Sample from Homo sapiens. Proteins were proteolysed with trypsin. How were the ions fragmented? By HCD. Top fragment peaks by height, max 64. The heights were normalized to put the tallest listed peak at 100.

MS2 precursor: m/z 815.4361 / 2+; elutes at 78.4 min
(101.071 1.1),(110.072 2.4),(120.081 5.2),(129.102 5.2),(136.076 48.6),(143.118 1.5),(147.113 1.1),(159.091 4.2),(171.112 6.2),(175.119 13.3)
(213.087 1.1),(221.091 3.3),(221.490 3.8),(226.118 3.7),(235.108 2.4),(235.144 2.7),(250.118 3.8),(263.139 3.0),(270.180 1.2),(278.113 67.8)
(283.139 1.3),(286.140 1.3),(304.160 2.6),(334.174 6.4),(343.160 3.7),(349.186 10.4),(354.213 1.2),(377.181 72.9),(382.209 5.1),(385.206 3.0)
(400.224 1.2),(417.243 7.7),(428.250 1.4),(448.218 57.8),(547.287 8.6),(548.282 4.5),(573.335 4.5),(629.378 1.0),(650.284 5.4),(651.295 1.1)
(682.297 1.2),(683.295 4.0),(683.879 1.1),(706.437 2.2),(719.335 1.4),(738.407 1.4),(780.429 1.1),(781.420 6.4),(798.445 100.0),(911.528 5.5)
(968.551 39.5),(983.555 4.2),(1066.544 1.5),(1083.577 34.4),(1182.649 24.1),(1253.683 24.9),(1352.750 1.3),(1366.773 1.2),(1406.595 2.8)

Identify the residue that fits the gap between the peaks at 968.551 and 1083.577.
Gap: 115.026 | Match: aspartate (D) | Residue mass: 115.027

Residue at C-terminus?
Arginine, i.e. R.

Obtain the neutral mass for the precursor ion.
With 1.00728 as the proton mass, (m/z − 1.00728) × 2 = 1628.858 Da.

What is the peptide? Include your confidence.
[+43.0058]-AYVAVDGIPQGVLER
How sure: 0.99

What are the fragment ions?
175.119 y1
304.160 y2
417.243 y3
573.335 y5
798.445 y7
911.528 y8
968.551 y9
1083.577 y10
1182.649 y11
1253.683 y12
1352.750 y13
278.113 b2
377.181 b3
448.218 b4
547.287 b5
719.335 b7
780.429 y7-H2O
781.420 y7-NH3
1066.544 y10-NH3
250.118 a2
349.186 a3
143.118 internal VA-CO
171.112 internal VA
226.118 internal PQ
235.144 internal YV-CO
263.139 internal YV
270.180 internal VAV
283.139 internal PQG
286.140 internal AVD
334.174 internal YVA
343.160 internal AVDG
382.209 internal PQGV
385.206 internal VAVD
101.071 immonium Q
136.076 immonium Y

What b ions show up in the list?
b2, b3, b4, b5 and b7.

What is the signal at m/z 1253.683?
The peak at m/z 1253.683 is y12: the last 12 residues (AVDGIPQGVLER), charge 1+.